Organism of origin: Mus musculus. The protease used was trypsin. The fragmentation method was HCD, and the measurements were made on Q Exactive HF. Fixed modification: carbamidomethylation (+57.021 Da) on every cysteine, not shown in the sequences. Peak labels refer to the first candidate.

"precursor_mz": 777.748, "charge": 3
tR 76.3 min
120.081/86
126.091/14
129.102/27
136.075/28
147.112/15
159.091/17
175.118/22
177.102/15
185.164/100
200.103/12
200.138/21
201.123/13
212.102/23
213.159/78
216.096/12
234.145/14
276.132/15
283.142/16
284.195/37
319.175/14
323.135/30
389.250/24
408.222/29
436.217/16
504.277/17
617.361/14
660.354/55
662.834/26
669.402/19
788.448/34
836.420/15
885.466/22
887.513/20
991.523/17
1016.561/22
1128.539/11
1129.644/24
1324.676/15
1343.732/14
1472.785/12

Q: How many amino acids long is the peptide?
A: 22 residues long.

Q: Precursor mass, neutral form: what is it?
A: From (m/z − 1.00728) × 3 we get 2330.222 Da.

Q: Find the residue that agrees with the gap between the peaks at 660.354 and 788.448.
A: The spacing comes out at 128.094. That corresponds to lysine (K), residue mass 128.095.

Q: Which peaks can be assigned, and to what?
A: 120.081 immonium F, 129.102 y1-H2O, 147.112 y1, 185.164 a2, 200.103 internal AAG, 201.123 internal LS, 213.159 b2, 234.145 y2, 276.132 internal FQ, 284.195 b3, 660.354 y6, 788.448 y7, 887.513 y8, 1016.561 y9, 1129.644 y10, 1343.732 y12, 1472.785 y13

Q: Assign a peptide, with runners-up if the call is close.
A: LVAAGFQTAEDVLEVKPSELSK (prob. 0.99)

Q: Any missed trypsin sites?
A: Zero missed sites.